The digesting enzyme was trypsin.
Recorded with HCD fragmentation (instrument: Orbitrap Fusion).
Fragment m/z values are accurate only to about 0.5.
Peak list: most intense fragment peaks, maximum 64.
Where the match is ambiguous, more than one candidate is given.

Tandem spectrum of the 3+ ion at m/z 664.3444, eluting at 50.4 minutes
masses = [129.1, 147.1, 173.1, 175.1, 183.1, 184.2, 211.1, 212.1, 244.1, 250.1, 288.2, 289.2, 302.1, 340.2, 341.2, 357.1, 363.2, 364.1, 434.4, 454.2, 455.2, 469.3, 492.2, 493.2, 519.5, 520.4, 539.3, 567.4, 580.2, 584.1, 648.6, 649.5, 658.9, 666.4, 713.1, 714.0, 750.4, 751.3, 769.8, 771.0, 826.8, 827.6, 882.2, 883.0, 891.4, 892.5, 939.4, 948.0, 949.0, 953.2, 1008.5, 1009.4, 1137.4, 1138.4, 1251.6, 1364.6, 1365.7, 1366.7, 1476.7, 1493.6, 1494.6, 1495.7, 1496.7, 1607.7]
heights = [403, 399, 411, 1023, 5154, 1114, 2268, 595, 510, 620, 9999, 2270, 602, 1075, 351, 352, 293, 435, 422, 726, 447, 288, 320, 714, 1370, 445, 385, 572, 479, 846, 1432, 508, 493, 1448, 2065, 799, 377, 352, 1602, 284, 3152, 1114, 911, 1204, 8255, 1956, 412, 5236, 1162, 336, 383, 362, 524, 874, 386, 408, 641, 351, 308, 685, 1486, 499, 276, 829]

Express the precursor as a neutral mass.
Take the m/z, subtract 1.00728, multiply what remains by 3, and you get 1990.011 Da.

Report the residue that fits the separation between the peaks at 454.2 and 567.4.
Gap of 113.2 observed, consistent with residue mass 113.1 for leucine or isoleucine (L/I).

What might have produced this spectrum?
PLENLEEEGLPRNPDLR (99%)

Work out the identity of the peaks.
288.2 [y(2)] | 891.4 [y(15)++] | 948.0 [y(16)++] | 183.1 [a(2)] | 826.8 [y(14)++] | 211.1 [b(2)] | 713.1 [y(12)++] | 769.8 [y(13)++] | 648.6 [y(11)++] | 519.5 [y(9)++] | 340.2 [b(3)] | 175.1 [y(1)] | 882.2 [y(15)-H2O++] | 584.1 [y(10)++] | 454.2 [b(4)] | 567.4 [b(5)] | 434.4 [y(7)++] | 539.3 [a(5)]

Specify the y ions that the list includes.
y1, y2, y7, y9, y10, y11, y12, y13, y14, y15 and y16.

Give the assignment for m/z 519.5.
The peak at m/z 519.5 is assigned to y(9)++, which represents the last 9 residues (GLPRNPDLR), charge 2+.

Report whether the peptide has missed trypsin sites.
1 altogether: after R12.

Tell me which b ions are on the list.
b2, b3, b4 and b5.